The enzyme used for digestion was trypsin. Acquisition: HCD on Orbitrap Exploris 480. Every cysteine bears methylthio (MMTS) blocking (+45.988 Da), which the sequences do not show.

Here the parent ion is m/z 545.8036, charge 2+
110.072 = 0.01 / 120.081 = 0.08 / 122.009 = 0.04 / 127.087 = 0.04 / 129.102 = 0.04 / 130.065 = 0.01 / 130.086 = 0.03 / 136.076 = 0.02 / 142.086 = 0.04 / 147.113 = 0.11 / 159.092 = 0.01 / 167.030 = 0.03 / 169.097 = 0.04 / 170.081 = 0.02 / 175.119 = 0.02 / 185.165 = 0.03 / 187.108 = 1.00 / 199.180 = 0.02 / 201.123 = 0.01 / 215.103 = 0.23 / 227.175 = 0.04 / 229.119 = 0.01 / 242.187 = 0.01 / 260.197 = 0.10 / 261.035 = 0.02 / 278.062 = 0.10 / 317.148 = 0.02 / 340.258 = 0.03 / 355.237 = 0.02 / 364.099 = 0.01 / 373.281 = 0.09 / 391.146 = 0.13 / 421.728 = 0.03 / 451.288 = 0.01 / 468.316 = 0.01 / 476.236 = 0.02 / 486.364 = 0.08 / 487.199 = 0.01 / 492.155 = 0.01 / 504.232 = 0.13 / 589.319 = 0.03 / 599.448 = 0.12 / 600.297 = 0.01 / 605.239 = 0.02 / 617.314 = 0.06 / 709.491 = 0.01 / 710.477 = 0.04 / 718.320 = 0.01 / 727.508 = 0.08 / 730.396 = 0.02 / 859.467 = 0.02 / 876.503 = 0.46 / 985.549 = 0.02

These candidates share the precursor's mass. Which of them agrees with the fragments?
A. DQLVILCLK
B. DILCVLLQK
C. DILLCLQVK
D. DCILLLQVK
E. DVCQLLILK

The answer is E. How many b and y ions does each candidate match? 2 for A, 2 for B, 2 for C, 1 for D and 12 for E.

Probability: 0.99
Ion assignments:
129.102 → y1-18
130.086 → y1-17
147.113 → y1
187.108 → a2
199.180 → internal LL-28
215.103 → b2
227.175 → internal LL
242.187 → y2-18
260.197 → y2
278.062 → internal CQ
340.258 → internal LLI
364.099 → b3
373.281 → y3
391.146 → internal CQL
468.316 → internal QLLI
486.364 → y4
492.155 → b4
504.232 → internal CQLL
599.448 → y5
605.239 → b5
710.477 → y6-17
718.320 → b6
727.508 → y6
876.503 → y7